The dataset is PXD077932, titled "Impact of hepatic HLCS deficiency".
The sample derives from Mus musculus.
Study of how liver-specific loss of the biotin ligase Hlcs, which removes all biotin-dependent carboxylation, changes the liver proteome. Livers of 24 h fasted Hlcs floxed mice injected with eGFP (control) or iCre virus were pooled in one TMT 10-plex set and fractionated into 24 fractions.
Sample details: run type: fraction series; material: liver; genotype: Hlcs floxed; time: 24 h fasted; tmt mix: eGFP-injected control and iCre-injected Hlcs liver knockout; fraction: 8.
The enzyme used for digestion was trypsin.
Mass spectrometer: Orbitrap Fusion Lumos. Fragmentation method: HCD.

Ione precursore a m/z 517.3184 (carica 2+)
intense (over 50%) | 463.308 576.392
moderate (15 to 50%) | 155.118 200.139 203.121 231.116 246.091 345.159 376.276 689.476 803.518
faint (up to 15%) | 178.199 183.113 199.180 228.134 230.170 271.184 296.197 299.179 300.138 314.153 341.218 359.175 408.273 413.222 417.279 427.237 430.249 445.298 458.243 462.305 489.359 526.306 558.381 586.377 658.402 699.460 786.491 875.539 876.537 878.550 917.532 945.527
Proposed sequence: VMNLISK[TMT6plex] [99%]
PTMs: a TMT 6/10/11-plex tag on K7 | Molecular formula: C43[13C]4H85N10[15N]O12S | Mass error: +1.7 ppm | Cleavages seen: 5 of 6 | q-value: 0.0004
Marked peaks: {"y1": 376.28, "y2": 463.31, "y3": 576.39, "y4": 689.48, "y5": 803.52, "b2": 231.12, "b3": 345.16, "b4": 458.24, "y2-18": 445.30, "y3-18": 558.38, "y5-17": 786.49, "y6-17": 917.53, "a2": 203.12, "a4": 430.25, "int(NL-28)": 200.14, "int(NL)": 228.13, "int(MN)": 246.09, "int(NLI)": 341.22, "int(MNL)": 359.18, "whole tag": 230.17}